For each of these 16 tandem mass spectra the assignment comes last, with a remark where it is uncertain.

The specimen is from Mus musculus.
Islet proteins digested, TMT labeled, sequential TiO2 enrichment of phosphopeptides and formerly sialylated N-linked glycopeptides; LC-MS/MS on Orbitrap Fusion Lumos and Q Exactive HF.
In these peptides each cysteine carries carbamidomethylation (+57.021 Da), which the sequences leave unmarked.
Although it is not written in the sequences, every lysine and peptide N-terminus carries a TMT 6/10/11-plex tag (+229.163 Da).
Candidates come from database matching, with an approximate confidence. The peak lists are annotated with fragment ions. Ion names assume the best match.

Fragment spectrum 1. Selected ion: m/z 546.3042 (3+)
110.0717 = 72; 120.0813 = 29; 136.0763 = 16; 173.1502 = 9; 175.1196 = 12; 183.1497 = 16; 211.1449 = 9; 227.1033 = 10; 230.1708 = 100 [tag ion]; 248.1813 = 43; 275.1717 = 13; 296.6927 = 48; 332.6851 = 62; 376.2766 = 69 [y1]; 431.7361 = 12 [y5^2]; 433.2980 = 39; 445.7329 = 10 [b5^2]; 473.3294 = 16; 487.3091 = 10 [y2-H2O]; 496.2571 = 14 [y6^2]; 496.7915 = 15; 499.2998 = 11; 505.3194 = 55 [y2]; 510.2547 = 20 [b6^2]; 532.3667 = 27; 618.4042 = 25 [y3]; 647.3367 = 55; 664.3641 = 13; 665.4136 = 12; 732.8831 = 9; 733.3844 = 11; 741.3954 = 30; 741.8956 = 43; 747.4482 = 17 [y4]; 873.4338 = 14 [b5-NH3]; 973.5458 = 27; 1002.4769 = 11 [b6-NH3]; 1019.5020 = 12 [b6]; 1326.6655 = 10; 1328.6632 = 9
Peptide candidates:
1. RLM[Oxidation]EDQ[Deamidated]LQ[Deamidated]K [99%]

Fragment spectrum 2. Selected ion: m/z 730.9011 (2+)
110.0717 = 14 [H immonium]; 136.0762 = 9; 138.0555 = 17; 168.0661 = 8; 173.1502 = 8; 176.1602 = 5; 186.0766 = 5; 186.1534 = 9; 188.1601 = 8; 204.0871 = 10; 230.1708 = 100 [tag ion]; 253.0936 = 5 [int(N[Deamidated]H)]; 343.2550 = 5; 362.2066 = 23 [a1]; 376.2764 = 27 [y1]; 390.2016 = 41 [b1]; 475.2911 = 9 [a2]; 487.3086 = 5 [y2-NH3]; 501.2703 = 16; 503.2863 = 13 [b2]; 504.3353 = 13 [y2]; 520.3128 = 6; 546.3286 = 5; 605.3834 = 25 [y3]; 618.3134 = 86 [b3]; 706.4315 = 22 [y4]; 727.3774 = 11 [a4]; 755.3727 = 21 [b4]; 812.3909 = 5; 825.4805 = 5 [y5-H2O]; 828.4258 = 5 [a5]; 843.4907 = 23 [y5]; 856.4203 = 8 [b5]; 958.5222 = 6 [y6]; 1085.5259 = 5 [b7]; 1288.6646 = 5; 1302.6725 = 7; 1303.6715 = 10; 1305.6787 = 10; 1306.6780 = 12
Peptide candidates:
1. CLN[Deamidated]HTTQK [99%]

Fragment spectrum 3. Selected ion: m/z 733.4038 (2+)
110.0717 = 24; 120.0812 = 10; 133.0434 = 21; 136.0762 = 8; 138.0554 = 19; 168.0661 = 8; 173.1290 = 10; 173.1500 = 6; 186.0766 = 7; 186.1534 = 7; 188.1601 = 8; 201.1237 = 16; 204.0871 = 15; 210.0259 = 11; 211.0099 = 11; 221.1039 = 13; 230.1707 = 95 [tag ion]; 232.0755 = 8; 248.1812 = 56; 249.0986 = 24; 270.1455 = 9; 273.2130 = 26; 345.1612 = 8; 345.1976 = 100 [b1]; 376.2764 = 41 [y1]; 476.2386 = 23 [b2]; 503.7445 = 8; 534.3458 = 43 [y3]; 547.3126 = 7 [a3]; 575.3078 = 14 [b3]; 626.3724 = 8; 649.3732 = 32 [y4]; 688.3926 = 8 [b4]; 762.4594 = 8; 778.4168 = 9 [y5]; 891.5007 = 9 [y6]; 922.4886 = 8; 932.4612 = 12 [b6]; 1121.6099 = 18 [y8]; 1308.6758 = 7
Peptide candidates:
1. N[Deamidated]MVLQ[Deamidated]N[Deamidated]GTK [99%]

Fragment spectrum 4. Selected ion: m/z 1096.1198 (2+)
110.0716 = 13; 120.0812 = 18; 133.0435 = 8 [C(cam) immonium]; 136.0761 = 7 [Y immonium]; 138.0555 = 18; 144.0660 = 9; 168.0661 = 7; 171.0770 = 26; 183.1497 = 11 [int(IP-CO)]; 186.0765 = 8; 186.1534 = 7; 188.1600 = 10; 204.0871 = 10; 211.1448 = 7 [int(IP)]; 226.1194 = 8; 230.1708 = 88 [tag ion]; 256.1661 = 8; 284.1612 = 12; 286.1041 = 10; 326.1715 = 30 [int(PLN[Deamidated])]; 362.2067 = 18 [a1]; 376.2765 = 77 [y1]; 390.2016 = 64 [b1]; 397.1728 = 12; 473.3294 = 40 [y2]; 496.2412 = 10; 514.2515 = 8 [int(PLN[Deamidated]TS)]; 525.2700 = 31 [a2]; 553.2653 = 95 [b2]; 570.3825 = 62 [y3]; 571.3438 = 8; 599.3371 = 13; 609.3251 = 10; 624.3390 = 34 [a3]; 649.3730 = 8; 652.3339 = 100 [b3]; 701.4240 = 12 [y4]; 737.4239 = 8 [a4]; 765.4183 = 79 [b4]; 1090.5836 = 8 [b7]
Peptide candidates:
1. CYVIPLN[Deamidated]TSIVMPPK [99%]

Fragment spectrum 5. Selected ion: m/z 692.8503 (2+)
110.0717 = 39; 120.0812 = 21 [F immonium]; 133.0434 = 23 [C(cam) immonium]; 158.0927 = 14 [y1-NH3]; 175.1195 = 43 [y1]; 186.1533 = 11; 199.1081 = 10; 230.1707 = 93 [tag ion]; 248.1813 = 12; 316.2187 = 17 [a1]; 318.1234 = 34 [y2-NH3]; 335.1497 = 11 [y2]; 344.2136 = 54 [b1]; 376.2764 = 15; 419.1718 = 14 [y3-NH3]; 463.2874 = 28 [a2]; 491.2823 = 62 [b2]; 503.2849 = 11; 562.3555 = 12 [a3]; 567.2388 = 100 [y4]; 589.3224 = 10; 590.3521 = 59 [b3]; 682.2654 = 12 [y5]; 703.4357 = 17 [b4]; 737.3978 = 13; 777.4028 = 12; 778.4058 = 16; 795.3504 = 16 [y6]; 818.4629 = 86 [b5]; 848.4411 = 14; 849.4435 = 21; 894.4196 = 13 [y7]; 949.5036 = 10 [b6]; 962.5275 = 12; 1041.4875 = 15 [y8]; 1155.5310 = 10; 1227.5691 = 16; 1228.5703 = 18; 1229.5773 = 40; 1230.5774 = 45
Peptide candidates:
1. NFVIN[Deamidated]MTCR [99%]

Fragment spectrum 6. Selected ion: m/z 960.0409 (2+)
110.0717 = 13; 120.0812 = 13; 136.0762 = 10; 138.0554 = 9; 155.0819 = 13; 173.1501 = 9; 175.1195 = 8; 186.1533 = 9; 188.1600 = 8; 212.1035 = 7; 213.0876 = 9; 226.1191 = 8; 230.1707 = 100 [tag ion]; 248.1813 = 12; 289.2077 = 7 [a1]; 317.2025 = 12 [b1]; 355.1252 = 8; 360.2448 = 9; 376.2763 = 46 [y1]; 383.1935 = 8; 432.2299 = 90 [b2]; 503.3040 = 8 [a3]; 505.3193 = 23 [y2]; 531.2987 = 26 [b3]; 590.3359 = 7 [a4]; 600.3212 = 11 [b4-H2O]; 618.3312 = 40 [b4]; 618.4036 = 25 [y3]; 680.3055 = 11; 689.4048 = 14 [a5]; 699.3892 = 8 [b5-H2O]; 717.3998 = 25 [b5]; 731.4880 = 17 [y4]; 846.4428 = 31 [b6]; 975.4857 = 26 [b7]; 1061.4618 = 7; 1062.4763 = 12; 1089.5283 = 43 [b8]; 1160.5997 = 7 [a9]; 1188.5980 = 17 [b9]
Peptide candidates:
1. SN[Deamidated]VSVEENVILEK [99%]

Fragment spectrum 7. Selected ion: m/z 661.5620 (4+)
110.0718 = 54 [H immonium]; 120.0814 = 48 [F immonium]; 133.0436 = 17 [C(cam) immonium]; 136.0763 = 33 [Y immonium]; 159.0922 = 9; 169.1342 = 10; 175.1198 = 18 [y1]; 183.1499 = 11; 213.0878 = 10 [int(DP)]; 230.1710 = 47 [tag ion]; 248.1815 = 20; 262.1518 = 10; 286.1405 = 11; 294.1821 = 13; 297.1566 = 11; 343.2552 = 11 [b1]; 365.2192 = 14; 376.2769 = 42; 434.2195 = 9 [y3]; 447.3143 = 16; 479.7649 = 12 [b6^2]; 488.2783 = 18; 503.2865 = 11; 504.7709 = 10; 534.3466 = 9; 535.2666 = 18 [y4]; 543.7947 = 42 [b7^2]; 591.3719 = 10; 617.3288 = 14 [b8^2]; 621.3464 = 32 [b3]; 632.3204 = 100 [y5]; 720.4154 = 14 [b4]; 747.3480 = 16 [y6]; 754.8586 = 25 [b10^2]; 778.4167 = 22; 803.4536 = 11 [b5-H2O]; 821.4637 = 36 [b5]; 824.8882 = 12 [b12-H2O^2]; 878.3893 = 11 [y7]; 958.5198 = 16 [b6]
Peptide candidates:
1. LYN[Deamidated]VTHQFCN[Deamidated]ASVMDPTCVR [98%]

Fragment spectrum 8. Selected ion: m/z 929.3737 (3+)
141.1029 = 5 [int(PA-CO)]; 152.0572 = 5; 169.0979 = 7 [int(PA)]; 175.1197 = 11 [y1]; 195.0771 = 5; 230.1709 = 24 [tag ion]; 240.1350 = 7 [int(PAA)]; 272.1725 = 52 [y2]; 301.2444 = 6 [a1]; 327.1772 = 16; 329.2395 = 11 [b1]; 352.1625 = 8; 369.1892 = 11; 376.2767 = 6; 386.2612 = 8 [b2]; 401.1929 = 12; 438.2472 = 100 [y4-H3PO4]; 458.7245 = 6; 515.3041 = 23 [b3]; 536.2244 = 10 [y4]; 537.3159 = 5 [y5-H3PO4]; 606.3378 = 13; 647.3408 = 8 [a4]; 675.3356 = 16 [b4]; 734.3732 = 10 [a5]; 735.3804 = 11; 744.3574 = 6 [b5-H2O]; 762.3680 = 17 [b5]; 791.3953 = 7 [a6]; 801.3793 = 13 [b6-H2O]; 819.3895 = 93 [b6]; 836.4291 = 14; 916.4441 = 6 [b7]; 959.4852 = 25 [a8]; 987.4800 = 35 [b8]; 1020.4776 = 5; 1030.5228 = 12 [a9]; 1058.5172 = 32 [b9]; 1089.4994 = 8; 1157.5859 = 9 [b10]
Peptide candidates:
1. VGECSGPAAVNNSS[Phospho]DTES[Phospho]VPS[Phospho]PR [25%]
2. VGECSGPAAVNNSSDT[Phospho]ES[Phospho]VPS[Phospho]PR [20%]
3. VGECSGPAAVNNS[Phospho]SDTES[Phospho]VPS[Phospho]PR [15%]
4. VGECSGPAAVNNSS[Phospho]DT[Phospho]ESVPS[Phospho]PR [15%]
5. anything else [25%]
The site of the modification is ambiguous.

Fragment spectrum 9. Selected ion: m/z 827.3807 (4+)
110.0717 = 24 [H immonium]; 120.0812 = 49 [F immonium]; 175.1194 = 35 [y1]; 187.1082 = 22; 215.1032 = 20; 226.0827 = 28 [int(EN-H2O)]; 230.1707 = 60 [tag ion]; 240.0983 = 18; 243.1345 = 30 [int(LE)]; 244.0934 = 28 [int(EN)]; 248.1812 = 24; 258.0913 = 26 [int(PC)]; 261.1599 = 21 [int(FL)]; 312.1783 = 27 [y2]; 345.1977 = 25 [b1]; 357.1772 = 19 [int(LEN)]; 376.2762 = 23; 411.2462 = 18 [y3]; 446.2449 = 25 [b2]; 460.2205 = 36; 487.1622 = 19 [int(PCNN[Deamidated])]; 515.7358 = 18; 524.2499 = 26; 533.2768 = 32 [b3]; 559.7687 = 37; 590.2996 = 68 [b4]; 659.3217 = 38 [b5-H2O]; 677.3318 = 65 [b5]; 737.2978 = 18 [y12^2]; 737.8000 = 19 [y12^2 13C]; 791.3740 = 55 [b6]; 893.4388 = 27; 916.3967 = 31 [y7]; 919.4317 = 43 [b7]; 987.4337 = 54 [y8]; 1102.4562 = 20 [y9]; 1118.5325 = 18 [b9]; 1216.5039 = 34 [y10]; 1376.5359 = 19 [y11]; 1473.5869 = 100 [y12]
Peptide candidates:
1. N[Deamidated]TSGSNQQAFLLENVPCNN[Deamidated]ASCEEVHR [85%]
2. anything else [15%]

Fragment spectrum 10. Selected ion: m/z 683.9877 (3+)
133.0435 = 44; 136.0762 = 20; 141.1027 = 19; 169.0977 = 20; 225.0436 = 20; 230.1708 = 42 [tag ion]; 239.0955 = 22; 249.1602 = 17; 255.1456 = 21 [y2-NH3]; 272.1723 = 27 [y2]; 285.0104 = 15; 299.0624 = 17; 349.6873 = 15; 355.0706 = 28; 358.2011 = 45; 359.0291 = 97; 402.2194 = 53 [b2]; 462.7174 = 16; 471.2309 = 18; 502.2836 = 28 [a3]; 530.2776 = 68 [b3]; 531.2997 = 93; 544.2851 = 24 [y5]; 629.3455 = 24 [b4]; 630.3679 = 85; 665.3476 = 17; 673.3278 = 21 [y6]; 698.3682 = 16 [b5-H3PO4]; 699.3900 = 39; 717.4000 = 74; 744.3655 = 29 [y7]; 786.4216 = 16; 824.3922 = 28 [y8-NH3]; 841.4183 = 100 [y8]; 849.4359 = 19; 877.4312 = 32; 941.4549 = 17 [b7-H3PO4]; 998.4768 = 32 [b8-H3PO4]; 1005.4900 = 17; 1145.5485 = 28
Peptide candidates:
1. GDQVS[Phospho]QN[Deamidated]GLPAEQGSPR [90%]
2. GDQVS[Phospho]Q[Deamidated]NGLPAEQGSPR [5%]
The site of the modification is ambiguous.

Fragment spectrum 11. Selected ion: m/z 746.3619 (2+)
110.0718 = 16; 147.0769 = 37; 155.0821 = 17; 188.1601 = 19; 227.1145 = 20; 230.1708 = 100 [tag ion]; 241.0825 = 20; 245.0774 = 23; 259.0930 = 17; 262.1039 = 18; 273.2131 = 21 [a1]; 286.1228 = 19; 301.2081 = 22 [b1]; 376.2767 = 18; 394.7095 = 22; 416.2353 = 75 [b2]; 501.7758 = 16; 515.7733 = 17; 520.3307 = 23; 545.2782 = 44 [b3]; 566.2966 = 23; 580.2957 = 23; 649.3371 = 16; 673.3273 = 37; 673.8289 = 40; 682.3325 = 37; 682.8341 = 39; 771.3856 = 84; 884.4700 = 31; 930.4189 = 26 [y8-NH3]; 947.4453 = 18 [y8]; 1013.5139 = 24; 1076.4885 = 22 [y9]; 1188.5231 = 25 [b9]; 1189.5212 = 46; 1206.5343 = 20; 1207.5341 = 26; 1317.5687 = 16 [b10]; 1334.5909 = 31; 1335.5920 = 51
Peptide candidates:
1. ADEQ[Deamidated]ASAERQ[Deamidated]R [80%]
2. ADEQASAER[Deamidated]Q[Deamidated]R [10%]
The site of the modification is ambiguous.

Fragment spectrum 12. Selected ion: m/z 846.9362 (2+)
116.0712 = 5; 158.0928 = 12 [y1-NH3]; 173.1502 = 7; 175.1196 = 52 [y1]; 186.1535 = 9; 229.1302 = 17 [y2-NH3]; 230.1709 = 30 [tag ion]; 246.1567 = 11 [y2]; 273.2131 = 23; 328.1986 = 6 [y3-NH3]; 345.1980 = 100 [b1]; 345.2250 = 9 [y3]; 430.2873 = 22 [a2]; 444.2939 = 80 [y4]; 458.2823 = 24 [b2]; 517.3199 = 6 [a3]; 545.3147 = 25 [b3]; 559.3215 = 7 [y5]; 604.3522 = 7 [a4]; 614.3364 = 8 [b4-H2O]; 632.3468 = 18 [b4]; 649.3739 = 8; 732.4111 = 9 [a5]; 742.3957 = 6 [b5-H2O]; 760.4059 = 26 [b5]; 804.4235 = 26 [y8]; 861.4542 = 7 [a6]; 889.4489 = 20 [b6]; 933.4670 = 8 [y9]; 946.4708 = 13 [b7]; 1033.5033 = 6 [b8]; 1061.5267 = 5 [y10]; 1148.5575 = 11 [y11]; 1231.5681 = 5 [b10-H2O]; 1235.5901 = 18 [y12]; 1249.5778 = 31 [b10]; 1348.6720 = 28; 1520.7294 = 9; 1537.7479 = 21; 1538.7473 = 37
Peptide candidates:
1. N[Deamidated]ISSQEGSTDVVAR [99%]

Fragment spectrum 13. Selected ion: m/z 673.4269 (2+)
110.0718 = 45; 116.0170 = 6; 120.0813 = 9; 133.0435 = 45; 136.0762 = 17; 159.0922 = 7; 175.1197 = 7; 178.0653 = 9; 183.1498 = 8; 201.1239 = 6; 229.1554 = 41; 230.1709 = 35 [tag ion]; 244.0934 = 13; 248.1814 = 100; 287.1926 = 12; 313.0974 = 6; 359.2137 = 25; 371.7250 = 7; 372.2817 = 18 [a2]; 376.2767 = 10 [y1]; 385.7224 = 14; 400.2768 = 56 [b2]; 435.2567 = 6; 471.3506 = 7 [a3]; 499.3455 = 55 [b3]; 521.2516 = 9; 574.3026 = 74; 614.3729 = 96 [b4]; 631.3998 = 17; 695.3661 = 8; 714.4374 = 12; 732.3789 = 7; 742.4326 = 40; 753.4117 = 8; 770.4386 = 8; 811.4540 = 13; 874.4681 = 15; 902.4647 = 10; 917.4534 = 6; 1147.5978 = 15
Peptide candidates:
1. VAVN[Deamidated]TRVK [80%]
2. VAVNTRVK at M+1 [10%]
The 1 Da shift has two readings: isotope or deamidation.

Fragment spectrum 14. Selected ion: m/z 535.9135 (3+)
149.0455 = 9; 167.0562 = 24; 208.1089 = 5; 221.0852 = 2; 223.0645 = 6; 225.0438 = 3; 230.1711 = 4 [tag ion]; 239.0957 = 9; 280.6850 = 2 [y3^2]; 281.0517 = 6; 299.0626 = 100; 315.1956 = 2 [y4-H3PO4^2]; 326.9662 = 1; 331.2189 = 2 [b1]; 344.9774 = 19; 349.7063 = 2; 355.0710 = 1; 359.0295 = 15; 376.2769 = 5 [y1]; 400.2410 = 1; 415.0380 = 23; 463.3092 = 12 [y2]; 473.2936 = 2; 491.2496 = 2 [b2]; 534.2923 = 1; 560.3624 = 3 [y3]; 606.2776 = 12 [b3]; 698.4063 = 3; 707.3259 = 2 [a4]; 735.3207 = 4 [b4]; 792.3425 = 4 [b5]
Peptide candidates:
1. TCDEGSS[Phospho]PSK [90%]
2. TCDEGS[Phospho]SPSK [5%]
The site of the modification is ambiguous.

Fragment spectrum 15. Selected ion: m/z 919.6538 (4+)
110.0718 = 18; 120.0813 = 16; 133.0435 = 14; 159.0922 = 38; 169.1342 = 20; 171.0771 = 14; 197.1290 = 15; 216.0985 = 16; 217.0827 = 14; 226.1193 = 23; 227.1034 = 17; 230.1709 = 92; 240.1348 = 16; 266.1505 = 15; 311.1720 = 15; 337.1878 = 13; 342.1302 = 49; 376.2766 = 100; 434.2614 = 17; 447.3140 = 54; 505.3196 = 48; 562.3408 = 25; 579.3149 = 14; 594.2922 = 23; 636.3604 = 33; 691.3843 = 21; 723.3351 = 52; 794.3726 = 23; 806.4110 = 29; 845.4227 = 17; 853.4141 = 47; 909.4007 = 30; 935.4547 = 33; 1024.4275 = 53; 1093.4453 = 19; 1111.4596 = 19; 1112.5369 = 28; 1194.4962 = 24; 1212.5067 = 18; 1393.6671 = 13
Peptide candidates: none found

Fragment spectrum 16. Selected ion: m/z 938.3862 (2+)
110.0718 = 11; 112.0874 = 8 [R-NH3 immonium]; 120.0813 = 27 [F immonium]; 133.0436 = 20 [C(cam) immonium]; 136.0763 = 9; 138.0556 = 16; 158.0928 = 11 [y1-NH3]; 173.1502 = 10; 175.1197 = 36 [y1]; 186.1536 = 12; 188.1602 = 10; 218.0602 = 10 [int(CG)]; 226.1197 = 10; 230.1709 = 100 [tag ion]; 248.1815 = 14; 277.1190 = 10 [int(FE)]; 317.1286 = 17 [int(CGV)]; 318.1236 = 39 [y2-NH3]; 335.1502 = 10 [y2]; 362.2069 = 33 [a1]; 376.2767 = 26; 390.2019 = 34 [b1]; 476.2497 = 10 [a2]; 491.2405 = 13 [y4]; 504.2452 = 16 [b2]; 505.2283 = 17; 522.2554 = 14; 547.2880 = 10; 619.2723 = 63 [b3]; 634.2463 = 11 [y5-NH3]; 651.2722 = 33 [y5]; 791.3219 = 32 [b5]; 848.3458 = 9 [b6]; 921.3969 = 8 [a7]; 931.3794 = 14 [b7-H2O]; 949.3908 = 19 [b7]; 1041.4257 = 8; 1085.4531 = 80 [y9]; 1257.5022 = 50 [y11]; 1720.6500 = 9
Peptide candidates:
1. CNN[Deamidated]GN[Deamidated]GTFECGVCR [98%]